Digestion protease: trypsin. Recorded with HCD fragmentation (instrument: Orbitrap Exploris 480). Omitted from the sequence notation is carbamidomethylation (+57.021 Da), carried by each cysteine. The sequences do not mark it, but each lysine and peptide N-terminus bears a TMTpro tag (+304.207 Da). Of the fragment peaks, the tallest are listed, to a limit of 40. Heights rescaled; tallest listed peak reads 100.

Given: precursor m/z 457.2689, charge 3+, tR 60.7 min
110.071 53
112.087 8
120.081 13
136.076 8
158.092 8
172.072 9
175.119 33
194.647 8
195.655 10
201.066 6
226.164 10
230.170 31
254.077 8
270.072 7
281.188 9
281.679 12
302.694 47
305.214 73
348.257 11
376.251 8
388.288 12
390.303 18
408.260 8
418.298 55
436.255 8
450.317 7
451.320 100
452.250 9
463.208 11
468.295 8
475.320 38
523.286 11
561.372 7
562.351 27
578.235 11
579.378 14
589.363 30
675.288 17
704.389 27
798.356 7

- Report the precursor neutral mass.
  1368.785 Da, where the mass equals 3 times (m/z − 1.00728).

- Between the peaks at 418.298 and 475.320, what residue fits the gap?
  With a residue mass of 57.021, glycine (G) matches the gap of 57.022.

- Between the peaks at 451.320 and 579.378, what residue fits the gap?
  Peak-to-peak difference 128.058; matches glutamine (Q), residue mass 128.059.

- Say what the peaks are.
  451.320 [y1], 226.164 [y1 2+], 579.378 [y2], 418.298 [b1], 475.320 [b2], 589.363 [b3], 704.389 [b4], 562.351 [y2-NH3], 281.679 [y2-NH3 2+], 390.303 [a1], 561.372 [a3], 172.072 [internal GN], 305.214 [intact tag]

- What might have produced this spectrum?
  LGNDSQK
Probability correct: 99%

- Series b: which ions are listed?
  b1, b2, b3 and b4.